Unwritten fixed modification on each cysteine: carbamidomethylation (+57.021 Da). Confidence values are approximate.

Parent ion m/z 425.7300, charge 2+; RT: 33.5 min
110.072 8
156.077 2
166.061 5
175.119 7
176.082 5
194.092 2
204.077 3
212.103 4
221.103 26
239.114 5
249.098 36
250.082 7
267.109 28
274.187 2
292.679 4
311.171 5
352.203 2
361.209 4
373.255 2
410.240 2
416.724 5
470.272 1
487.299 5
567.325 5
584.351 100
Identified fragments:
| m/z | ion |
|---|---|
| 175.119 | y1 |
| 274.187 | y2 |
| 373.255 | y3 |
| 487.299 | y4 |
| 584.351 | y5 |
| 292.679 | y5++ |
| 361.209 | y6++ |
| 267.109 | b2 |
| 470.272 | y4-NH3 |
| 567.325 | y5-NH3 |
| 249.098 | b2-H2O |
| 239.114 | a2 |
| 416.724 | parent-H2O++ |
| 212.103 | internal PN |
| 311.171 | internal PNV |
| 410.240 | internal PNVV |
| 110.072 | immonium H |
Top hit: EHPNVVR (confident)
Modified residues: none
Molecular formula: C36H59N13O11
Monoisotopic mass: 849.4457 Da
Precursor mass error: -0.3 ppm
Bonds covered: 6 of 6
Precursor neutral mass: 849.445 Da
Residues whose order the peaks leave open: none

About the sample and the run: Material from Homo sapiens was analysed. Fragmentation = HCD.